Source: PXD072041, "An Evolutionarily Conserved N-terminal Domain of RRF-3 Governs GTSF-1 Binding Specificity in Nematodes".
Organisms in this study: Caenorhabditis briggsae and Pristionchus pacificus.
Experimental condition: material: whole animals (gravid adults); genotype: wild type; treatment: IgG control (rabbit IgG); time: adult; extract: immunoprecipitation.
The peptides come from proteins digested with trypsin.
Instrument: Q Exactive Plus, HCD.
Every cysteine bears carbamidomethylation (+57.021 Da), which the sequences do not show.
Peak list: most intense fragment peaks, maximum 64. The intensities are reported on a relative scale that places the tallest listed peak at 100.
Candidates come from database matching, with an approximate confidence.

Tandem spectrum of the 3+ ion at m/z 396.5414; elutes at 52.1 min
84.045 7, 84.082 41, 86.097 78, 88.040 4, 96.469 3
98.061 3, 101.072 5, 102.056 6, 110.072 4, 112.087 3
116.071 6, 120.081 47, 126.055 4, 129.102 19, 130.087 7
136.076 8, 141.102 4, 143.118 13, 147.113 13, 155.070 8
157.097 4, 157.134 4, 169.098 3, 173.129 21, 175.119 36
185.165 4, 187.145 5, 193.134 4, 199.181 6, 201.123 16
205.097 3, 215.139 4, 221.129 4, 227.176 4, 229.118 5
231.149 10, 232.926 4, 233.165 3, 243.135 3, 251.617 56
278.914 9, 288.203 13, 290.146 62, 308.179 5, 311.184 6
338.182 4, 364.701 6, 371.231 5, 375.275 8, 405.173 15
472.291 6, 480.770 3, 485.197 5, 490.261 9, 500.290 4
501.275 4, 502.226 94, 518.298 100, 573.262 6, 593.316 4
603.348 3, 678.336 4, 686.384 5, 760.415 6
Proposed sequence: KIEFPAPDDR - 0.99
Chemical formula: C53H82N14O17 | Monoisotopic mass: 1186.5982 Da | Mass error: +3.5 ppm | Organism: Pristionchus pacificus | Residues whose order the peaks leave open: K1-E3
Labelled peaks: 175.119 = y1, 290.146 = y2, 405.173 = y3, 502.226 = y4, 251.617 = y4++, 573.262 = y5, 371.231 = b3, 518.298 = b4, 308.179 = b5++, 686.384 = b6, 485.197 = y4-NH3, 500.290 = b4-H2O, 501.275 = b4-NH3, 141.102 = PA-CO internal, 169.098 = PA internal, 215.139 = IE-CO internal, 243.135 = IE internal, 84.045 = imm(E-H2O), 84.082 = imm(K-NH3), 86.097 = imm(L/I), 88.040 = imm(D), 102.056 = imm(E), 112.087 = imm(R-NH3), 120.081 = imm(F)